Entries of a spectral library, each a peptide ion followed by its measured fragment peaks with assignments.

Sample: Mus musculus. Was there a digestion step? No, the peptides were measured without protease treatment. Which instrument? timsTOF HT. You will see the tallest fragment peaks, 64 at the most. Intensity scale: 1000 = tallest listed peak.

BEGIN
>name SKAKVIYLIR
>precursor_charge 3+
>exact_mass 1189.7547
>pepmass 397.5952
(200.15,48)
(216.14,40) = b2
(247.14,43)
(249.16,70) = b5-NH3^2+
(251.01,23)
(271.18,38) = y2-NH3
(277.16,36) = int. IY
(287.17,90) = b3
(288.20,102) = y2
(296.20,75)
(298.20,32)
(299.21,41)
(300.71,75)
(301.23,57)
(306.22,27)
(308.18,29)
(328.58,59)
(334.00,32)
(341.22,32)
(344.21,32)
(350.24,57)
(356.25,30)
(361.19,28)
(366.25,24)
(368.23,26)
(381.75,71)
(384.27,35)
(384.29,66)
(390.23,29)
(399.31,27)
(400.24,24)
(401.29,318) = y3
(401.30,32)
(433.27,29)
(436.27,45)
(456.31,26)
(491.30,35)
(496.33,133) = b5-H2O
(497.34,69)
(512.40,26)
(514.33,35)
(514.34,83) = b5
(523.33,39)
(532.31,23)
(540.38,24)
(543.87,31) = y9-NH3^2+
(547.32,29)
(552.37,37) = y9^2+
(564.35,1000) = y4
(564.37,23)
(564.38,22)
(565.35,65)
(565.37,66)
(591.33,27)
(610.39,33) = b6-NH3
(626.44,23)
(676.45,30)
(677.41,39)
(677.43,44)
(677.44,289) = y5
(686.43,31)
(776.51,250) = y6
(791.50,36)
(1043.64,45)
END
Confidence: 99%

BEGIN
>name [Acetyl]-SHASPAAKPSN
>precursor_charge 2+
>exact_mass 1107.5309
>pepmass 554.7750
(241.14,68)
(249.10,110) = b2-H2O
(267.11,191) = b2
(268.12,73)
(299.14,87) = y3-H2O
(317.15,812) = y3
(327.17,74) = int. ASPA
(338.15,638) = b3
(340.06,71)
(360.18,84)
(368.23,203) = int. PAAK
(380.19,94)
(393.18,70)
(398.20,140)
(407.17,108) = b4-H2O
(425.18,867) = b4
(426.18,149)
(426.20,74)
(428.23,71)
(436.22,76) = b9-H2O^2+
(445.23,174) = b9^2+
(455.26,423)
(481.25,74) = y10-H2O^2+
(481.74,74) = y10-NH3^2+
(482.74,78)
(487.51,68)
(488.74,74) = b10^2+
(490.24,106)
(490.25,397) = y10^2+
(503.26,102)
(508.95,68)
(521.06,99)
(528.05,91)
(528.24,69)
(531.30,105)
(533.31,82)
(537.26,129)
(539.77,104)
(544.04,130)
(545.77,475) = precursor-H2O^2+
(546.26,475) = precursor-NH3^2+
(547.26,142)
(575.97,118)
(593.27,221) = b6
(593.28,123)
(639.34,74)
(642.27,92)
(664.31,498) = b7
(676.39,139)
(680.19,71)
(684.35,121)
(684.37,1000) = y7
(694.40,73)
(762.91,121)
(771.40,685) = y8
(771.42,171)
(771.43,81)
(773.42,68)
(774.39,91) = b8-H2O
(783.43,68)
(792.40,555) = b8
(793.39,117)
(842.44,525) = y9
(852.43,69)
END
Confidence: 99%